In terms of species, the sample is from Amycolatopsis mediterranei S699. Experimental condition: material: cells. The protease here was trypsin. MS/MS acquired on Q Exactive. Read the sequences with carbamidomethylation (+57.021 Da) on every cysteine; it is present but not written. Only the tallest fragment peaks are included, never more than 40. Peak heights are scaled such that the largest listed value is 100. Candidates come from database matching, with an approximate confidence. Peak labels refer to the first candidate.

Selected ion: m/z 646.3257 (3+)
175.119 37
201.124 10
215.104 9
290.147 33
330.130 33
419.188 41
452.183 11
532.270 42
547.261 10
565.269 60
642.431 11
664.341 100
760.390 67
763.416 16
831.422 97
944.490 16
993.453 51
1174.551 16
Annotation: y1+ 175.119; y2+ 290.147; y3+ 419.188; y4+ 532.270; y6+ 760.390; y7+ 831.422; y8+ 944.490; y10+ 1174.551; b5+ 452.183; b6+ 565.269; b7+ 664.341; b8+ 763.416; b10+ 993.453; b6-H2O+ 547.261; internal VD 215.104; internal VDD 330.130
Interpretation: AHGADIVVDDLADLLEDR 99%
Elemental formula: C82H133N23O31
Precursor mass error: +0.8 ppm
Bond coverage: 11 of 17
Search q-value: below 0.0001
Precursor neutral mass: 1935.955 Da
Stretches of unproven order: A1-D5, D13-L14